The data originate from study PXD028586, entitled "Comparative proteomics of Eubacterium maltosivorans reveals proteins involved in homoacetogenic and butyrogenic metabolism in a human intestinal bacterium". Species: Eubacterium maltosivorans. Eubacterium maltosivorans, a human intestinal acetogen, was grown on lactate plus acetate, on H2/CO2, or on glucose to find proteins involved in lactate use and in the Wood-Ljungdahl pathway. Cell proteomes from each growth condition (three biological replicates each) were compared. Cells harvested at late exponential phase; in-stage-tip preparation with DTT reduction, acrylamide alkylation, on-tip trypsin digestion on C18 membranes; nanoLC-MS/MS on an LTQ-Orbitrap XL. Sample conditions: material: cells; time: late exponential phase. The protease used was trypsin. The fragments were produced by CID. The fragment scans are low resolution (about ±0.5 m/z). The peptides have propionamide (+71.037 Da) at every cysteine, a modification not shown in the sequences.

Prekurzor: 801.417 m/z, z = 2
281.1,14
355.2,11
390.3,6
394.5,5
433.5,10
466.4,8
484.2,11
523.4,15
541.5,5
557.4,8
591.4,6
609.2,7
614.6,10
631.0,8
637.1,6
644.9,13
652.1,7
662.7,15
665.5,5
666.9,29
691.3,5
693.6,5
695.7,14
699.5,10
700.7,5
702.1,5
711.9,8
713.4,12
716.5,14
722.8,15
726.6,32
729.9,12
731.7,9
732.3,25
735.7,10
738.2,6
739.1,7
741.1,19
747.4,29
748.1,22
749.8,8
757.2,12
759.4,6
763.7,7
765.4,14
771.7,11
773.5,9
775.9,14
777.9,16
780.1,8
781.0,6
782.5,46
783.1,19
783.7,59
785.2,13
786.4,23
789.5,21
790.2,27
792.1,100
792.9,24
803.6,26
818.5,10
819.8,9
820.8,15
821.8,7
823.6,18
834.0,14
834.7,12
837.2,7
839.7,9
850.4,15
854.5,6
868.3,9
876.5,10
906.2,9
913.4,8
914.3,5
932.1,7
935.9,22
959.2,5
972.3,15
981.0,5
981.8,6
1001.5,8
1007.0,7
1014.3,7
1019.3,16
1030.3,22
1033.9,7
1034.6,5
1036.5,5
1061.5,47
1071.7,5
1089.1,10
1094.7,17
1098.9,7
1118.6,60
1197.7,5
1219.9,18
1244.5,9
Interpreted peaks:
y5	665.5
y9	1061.5
y10 +G	1118.6
y12^2 +LT	666.9
y13^2 +V	716.5
b5	484.2
b6 +G	541.5
b12	1197.7
b5-18	466.4
b6-18	523.4
a4	355.2
prec-18^2	792.1
Call: AVVLTGPGELEMTER
Probability correct: 0.99
Mods: none
Molecular formula: C68H116N18O24S
Cleavages seen: 6 of 14